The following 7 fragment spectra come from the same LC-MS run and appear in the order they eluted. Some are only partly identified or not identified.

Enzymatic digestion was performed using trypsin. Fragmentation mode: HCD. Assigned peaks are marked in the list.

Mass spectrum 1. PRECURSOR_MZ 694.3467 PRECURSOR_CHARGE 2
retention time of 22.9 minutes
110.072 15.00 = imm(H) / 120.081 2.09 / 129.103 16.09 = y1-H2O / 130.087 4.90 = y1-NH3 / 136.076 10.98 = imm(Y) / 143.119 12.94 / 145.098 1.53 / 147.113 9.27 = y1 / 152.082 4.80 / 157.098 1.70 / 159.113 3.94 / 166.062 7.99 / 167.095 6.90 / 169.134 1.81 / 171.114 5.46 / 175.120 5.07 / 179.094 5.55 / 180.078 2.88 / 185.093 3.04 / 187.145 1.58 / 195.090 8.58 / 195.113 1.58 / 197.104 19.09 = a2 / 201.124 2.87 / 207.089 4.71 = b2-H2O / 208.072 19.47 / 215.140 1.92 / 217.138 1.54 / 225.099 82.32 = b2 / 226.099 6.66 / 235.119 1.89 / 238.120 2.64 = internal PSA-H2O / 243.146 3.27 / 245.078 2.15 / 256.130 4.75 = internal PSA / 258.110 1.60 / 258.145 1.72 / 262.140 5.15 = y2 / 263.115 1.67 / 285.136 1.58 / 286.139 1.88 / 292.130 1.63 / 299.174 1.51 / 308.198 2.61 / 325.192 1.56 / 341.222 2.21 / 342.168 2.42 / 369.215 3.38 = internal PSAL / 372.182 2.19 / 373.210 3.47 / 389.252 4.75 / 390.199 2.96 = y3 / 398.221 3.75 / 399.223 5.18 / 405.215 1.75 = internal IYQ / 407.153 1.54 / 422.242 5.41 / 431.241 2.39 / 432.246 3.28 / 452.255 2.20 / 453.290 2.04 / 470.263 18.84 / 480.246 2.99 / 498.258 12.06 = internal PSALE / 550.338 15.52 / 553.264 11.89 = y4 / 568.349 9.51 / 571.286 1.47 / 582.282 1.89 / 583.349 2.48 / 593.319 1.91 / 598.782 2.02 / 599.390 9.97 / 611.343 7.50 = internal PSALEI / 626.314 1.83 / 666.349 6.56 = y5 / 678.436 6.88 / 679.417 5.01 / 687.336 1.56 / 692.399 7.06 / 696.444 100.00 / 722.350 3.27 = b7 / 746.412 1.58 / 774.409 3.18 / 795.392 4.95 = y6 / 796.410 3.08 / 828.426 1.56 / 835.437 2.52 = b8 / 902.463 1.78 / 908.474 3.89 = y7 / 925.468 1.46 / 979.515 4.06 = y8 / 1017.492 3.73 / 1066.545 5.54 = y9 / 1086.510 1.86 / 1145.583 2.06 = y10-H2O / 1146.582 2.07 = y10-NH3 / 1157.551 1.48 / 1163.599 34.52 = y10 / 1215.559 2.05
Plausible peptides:
1. SHPSALEIYQN(deam)K (very likely)
Molecular formula: C61H94N16O21; Calculated monoisotopic mass: 1386.6779 Da; Error: +0.6 ppm; Share of listed intensity explained: 42%; Residues whose order the peaks leave open: S1-H2

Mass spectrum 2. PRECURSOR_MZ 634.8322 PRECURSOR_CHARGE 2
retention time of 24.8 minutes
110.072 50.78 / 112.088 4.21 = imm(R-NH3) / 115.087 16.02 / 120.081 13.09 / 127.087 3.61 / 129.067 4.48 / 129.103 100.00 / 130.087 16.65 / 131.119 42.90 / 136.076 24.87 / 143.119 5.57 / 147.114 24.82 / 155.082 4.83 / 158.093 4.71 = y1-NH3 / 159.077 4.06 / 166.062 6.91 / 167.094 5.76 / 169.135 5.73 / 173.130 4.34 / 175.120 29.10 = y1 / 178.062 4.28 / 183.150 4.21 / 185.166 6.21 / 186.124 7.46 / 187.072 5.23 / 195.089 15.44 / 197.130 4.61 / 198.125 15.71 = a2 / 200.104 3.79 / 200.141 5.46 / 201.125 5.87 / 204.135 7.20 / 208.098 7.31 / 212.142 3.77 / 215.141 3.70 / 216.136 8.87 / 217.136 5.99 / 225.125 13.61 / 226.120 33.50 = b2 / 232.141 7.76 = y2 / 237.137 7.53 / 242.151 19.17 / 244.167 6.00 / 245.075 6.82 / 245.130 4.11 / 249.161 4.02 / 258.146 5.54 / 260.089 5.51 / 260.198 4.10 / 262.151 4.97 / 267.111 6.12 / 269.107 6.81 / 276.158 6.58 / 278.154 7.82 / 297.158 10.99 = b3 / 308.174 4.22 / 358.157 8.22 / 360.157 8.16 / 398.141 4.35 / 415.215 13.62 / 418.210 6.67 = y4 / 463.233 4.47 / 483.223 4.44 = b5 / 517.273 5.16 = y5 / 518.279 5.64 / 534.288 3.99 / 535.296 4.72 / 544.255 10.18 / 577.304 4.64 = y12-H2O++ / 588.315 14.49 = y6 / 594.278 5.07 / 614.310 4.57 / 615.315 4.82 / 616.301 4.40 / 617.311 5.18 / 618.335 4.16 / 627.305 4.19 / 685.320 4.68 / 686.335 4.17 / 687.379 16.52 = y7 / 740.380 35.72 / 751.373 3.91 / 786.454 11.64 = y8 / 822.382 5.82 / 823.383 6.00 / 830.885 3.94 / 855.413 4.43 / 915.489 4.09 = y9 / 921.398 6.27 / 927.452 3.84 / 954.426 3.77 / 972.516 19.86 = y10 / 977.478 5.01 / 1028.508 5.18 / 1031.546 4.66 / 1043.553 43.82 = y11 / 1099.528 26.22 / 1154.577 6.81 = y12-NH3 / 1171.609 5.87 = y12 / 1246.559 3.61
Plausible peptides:
1. PQAGEVVAVGEGR (near certain)
Molecular formula: C53H89N17O19; Calculated monoisotopic mass: 1267.6521 Da; Error: -1.7 ppm; Share of listed intensity explained: 25%; Residues whose order the peaks leave open: G10-E11

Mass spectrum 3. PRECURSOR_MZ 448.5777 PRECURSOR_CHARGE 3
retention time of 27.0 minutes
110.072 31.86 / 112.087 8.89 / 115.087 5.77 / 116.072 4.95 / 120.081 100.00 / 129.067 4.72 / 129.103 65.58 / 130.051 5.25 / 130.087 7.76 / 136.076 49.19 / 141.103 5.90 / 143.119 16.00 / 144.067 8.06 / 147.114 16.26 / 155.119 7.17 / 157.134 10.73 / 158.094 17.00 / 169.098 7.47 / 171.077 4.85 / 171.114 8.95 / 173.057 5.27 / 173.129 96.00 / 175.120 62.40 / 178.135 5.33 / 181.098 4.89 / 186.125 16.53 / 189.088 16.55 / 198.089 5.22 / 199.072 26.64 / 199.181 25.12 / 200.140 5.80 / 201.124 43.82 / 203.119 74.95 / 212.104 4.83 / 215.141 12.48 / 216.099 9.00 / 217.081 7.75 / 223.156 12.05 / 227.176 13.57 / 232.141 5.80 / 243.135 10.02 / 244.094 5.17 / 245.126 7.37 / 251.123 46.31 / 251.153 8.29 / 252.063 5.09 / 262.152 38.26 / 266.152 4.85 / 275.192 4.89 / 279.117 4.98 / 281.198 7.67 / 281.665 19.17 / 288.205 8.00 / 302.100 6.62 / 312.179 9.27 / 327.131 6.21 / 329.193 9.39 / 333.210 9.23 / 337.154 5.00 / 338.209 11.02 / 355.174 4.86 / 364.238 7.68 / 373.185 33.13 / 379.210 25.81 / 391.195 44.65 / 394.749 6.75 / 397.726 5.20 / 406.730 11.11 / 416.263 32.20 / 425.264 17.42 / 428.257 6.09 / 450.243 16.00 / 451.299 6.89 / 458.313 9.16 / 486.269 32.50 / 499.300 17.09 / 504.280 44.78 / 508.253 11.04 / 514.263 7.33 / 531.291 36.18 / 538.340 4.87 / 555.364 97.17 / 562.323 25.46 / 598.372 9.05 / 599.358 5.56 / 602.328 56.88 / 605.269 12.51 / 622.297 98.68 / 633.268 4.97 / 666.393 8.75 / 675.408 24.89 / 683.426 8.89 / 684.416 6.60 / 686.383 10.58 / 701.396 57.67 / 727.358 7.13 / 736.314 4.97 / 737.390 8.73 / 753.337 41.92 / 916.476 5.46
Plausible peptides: not identified

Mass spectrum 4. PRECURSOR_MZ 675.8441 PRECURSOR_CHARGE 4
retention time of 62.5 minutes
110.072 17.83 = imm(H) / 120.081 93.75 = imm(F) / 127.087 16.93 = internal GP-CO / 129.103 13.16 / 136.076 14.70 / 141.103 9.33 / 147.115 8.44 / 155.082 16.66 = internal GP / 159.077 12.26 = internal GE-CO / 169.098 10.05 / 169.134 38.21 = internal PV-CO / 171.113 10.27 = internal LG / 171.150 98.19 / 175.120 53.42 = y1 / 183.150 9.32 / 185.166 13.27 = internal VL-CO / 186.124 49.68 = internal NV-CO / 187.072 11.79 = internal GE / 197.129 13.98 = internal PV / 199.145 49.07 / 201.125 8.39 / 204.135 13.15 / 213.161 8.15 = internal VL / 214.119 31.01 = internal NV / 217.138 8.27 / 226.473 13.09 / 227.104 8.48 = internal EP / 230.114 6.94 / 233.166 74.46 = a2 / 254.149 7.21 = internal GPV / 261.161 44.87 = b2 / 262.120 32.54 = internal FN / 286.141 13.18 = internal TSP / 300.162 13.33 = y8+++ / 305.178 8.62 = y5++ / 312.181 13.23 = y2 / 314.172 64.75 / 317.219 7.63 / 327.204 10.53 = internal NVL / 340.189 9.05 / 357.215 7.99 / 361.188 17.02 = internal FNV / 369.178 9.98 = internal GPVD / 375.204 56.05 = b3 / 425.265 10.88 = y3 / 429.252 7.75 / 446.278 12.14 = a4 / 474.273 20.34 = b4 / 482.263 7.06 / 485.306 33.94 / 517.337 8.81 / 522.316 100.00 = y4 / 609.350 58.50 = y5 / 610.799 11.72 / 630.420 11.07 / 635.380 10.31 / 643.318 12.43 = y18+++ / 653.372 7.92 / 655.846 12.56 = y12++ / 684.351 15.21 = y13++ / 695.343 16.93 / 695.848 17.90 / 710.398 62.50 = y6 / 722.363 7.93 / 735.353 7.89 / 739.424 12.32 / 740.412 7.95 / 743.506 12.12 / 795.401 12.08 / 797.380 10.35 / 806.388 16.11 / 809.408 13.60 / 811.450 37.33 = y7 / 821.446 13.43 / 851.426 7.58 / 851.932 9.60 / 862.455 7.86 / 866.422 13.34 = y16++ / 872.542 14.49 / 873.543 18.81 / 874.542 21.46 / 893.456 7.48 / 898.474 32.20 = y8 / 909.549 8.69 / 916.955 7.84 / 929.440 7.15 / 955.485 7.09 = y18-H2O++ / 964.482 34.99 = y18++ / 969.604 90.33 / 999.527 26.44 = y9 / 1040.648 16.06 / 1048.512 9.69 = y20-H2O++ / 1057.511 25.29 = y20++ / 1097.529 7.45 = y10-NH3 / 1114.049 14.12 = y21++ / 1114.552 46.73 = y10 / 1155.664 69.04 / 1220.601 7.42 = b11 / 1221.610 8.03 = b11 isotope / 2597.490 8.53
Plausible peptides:
1. IFNVLGEPVDNLGPVDTSTTSPIHR and a sodium ion in place of a proton (+21.982 Da), position not fixed by the fragments (very likely)

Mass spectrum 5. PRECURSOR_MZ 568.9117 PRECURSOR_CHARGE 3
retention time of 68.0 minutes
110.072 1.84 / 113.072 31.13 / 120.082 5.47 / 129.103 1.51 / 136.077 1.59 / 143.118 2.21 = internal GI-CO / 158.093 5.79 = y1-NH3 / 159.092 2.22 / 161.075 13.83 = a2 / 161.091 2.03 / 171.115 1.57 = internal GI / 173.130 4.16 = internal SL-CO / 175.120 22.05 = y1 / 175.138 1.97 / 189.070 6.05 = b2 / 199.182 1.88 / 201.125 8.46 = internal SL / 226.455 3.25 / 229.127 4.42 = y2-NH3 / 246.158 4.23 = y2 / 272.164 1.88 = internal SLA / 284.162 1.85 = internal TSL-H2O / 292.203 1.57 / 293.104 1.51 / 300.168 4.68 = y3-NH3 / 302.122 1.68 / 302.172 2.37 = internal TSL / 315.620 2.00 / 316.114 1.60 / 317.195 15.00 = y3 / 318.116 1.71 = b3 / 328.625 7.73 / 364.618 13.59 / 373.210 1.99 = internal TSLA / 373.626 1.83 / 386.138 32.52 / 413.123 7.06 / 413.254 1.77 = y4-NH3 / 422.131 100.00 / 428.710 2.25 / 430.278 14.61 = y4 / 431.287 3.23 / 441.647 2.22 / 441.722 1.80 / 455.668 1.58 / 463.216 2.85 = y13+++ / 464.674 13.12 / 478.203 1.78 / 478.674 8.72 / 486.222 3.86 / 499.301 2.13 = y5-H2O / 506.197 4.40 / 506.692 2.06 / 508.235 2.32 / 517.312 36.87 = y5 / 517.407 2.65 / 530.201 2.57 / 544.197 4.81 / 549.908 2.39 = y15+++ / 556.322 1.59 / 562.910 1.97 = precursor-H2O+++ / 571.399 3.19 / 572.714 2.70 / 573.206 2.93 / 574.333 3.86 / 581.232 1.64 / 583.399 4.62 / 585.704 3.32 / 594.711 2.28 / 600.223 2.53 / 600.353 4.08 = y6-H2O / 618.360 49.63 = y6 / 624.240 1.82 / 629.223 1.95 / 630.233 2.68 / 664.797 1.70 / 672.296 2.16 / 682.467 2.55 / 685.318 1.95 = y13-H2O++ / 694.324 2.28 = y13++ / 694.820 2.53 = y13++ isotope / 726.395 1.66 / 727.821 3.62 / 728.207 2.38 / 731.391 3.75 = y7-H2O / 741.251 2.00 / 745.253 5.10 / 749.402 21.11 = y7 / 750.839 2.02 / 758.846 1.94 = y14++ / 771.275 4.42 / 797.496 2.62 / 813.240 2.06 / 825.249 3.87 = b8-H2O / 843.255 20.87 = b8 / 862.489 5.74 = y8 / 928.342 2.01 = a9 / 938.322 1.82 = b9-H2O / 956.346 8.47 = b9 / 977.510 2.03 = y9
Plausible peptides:
1. GMESGIDDIMTSLAAR with a calcium ion in place of two protons (+37.947 Da); the site is not settled (very likely)

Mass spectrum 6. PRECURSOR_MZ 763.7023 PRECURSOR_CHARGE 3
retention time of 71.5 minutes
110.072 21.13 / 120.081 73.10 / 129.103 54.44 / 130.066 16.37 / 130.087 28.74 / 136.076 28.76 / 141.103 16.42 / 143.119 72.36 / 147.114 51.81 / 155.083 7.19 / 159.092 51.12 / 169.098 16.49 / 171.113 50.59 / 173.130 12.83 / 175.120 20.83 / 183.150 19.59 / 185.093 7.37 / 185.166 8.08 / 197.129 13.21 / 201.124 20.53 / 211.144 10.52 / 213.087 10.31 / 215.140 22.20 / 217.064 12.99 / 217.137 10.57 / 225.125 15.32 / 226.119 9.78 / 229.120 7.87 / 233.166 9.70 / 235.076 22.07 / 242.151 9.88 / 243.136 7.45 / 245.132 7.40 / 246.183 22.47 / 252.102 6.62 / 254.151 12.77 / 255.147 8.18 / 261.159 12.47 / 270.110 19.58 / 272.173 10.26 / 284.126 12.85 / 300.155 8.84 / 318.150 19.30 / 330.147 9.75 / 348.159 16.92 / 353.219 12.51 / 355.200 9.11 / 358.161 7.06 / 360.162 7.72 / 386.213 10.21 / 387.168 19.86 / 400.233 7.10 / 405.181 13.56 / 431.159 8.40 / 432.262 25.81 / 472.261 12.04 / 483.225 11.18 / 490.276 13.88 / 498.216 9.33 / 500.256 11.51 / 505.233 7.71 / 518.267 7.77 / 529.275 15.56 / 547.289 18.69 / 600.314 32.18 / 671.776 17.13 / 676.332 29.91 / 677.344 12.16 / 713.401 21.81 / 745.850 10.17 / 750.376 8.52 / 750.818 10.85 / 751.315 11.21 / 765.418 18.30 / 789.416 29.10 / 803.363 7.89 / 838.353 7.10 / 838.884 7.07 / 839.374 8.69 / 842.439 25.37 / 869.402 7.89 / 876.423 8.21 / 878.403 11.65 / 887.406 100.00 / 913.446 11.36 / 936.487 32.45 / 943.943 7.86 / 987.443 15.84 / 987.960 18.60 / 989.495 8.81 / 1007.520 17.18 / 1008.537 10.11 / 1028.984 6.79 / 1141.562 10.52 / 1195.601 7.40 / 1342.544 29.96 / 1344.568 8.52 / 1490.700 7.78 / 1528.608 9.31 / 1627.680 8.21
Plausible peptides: no confident match

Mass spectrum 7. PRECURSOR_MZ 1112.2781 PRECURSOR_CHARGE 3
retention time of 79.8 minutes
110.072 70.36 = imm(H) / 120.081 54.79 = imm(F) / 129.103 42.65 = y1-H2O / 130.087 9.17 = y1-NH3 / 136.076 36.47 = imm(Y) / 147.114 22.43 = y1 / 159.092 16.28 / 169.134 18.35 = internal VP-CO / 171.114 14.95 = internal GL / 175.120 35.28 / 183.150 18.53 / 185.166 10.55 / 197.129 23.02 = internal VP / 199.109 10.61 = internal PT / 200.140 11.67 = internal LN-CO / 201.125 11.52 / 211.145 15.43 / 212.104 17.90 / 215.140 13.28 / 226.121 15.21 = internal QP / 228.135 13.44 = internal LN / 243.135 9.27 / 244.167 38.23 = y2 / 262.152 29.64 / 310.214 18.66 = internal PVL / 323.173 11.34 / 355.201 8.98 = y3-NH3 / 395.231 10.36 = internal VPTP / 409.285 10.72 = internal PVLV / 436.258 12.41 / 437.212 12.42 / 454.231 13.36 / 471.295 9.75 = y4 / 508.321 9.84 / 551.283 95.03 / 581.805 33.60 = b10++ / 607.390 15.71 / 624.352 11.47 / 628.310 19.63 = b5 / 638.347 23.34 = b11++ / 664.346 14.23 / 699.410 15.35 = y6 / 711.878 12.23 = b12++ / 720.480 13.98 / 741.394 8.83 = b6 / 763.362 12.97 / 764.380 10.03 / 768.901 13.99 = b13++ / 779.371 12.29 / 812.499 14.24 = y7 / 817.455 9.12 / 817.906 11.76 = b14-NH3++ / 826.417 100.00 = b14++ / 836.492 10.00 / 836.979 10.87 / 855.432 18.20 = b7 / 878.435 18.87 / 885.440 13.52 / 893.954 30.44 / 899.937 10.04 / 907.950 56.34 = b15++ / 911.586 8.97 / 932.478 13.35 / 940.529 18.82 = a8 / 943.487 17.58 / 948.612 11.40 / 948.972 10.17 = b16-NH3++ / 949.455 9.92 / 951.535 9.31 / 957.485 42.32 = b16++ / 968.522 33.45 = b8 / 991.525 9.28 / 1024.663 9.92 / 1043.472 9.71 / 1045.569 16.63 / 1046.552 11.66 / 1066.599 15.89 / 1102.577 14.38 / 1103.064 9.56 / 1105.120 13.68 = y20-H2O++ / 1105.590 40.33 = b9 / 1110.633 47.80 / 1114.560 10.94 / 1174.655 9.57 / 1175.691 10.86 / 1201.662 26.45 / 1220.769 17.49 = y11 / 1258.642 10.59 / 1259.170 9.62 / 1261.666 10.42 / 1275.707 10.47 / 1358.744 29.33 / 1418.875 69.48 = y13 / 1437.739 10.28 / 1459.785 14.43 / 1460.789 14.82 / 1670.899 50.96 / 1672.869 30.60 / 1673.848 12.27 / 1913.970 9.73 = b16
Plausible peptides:
1. LRENDLNIHGLFNDYVPTPVLVIIDVQPK selected as M+3 (near certain)
Molecular formula: C153H243N39O44; Calculated monoisotopic mass: 3330.7976 Da; Share of listed intensity explained: 50%; Residues whose order the peaks leave open: L1-D5, P17-T18, P19-V22, I24-D25, V26-Q27